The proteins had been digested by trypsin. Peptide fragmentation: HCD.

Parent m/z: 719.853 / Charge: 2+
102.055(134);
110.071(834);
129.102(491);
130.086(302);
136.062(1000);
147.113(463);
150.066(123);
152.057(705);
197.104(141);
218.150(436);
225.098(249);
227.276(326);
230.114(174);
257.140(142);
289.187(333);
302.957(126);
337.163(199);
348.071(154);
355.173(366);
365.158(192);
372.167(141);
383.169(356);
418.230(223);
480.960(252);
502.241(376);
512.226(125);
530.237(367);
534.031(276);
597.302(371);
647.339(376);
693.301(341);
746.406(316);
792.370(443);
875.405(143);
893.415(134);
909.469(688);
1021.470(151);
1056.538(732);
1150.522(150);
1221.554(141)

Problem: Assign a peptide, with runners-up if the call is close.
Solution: GTSHFYVTQEAAK
Certainty: very strong
Not ruled out: none close

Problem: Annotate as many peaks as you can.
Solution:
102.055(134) [Imm-E];
110.071(834) [Imm-H];
129.102(491) [y1-H2O];
130.086(302) [y1-NH3];
136.062(1000) [?];
147.113(463) [y1];
150.066(123) [?];
152.057(705) [?];
197.104(141) [int. SH-CO];
218.150(436) [y2];
225.098(249) [int. SH];
227.276(326) [?];
230.114(174) [int. TQ];
257.140(142) [?];
289.187(333) [y3];
302.957(126) [?];
337.163(199) [?];
348.071(154) [?];
355.173(366) [a4];
365.158(192) [b4-H2O];
372.167(141) [int. SHF];
383.169(356) [b4];
418.230(223) [y4];
480.960(252) [?];
502.241(376) [b9-H2O++];
512.226(125) [b5-H2O];
530.237(367) [b5];
534.031(276) [?];
597.302(371) [y10++];
647.339(376) [y6];
693.301(341) [b6];
746.406(316) [y7];
792.370(443) [b7];
875.405(143) [b8-H2O];
893.415(134) [b8];
909.469(688) [y8];
1021.470(151) [b9];
1056.538(732) [y9];
1150.522(150) [b10];
1221.554(141) [b11]